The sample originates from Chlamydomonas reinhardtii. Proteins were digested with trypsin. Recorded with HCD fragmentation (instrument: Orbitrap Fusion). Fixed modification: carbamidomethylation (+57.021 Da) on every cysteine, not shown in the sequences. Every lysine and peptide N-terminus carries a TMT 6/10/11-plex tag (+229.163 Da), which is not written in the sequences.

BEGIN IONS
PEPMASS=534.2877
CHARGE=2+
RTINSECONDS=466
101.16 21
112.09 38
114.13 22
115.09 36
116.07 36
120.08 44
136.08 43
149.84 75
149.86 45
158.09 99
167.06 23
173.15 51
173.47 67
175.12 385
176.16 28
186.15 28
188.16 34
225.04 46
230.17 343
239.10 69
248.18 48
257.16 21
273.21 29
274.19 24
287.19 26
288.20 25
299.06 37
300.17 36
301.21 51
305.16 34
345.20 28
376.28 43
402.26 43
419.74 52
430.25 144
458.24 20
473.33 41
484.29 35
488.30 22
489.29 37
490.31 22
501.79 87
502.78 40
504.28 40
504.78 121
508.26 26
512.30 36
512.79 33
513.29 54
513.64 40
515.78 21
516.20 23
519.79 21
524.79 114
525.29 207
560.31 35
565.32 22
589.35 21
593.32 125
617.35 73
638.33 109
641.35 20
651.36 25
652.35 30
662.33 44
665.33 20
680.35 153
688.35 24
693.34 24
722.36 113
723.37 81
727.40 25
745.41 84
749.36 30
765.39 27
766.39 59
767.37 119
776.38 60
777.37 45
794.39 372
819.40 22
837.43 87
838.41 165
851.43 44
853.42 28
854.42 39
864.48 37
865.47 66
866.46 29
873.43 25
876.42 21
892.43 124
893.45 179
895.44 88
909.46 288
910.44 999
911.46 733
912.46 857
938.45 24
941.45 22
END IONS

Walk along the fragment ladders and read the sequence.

At charge 2+, a precursor m/z of 534.2877 gives a neutral mass of 1066.561 Da.

Beginning at water plus a proton (19.018), read the y ions from the C-terminus:
y1 175.12: +156.10 = R
y2 274.19: +99.07 = V
y ion 638.33: +364.14 = a stretch of undetermined residues
y ion 767.37: +129.04 = E
Remainder from the last y ion to MH+: 300.20 = A with the terminal +229.16

b ladder, starting at 1.007 for a proton, read from the N-terminus:
b1 301.21: +300.20 = A with the terminal +229.16
b2 430.25: +129.04 = E
b3 593.32: +163.07 = Y
b4 680.35: +87.03 = S
b5 794.39: +114.04 = N
b6 893.45: +99.06 = V
From the end of the b ladder to the whole peptide (MH+, less water): 156.11 = R

The spectrum matches AEYSNVR, whose calculated mass is 1066.561 Da.

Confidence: 98%
Peak identities: y1 175.12, y2 274.19, y5 638.33, y6 767.37, b1 301.21, b2 430.25, b3 593.32, b4 680.35, b5 794.39, b6 893.45, y1-NH3 158.09, y2-NH3 257.16, y4-NH3 458.24, y6-H2O 749.36, b4-H2O 662.33, b5-H2O 776.38, b5-NH3 777.37, b6-NH3 876.42, a1 273.21, a2 402.26, a3 565.32, a4 652.35, a5 766.39, precursor-H2O 2+ 525.29, imm R-NH3 112.09, imm Y 136.08, cleaved tag 230.17